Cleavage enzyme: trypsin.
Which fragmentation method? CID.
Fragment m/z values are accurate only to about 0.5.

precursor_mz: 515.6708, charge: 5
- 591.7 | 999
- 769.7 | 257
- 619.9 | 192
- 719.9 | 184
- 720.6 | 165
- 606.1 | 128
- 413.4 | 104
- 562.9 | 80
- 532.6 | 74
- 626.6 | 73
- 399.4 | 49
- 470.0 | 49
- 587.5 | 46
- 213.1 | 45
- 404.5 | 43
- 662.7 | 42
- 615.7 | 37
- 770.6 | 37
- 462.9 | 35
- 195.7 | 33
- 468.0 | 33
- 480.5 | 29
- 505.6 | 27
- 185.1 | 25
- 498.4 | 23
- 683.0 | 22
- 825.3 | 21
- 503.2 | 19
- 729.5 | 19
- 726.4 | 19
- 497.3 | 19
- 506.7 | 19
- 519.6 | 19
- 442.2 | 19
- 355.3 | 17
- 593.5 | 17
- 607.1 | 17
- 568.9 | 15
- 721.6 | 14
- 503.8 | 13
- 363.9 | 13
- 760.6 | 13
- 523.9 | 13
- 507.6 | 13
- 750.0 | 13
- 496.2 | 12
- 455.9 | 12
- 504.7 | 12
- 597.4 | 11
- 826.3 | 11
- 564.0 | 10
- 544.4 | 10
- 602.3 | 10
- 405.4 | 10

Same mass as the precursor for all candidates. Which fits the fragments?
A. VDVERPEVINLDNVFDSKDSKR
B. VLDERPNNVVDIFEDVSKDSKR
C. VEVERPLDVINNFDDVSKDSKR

B, sequence VLDERPNNVVDIFEDVSKDSKR. Matches among the b and y ions: 12 for A, 22 for B and 12 for C.

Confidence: secure, 99%
Interpreted peaks: 185.1 = a2+ | 195.7 = y3++ | 213.1 = b2+ | 468.0 = y8++ | 470.0 = b8++ | 480.5 = y12+++ | 532.6 = y9++ | 606.1 = y10++ | 626.6 = b11++ | 662.7 = y11++ | 683.0 = b12++ | 719.9 = y12++ | 720.6 = y6+ | 721.6 = y6+ M+1 | 769.7 = y13++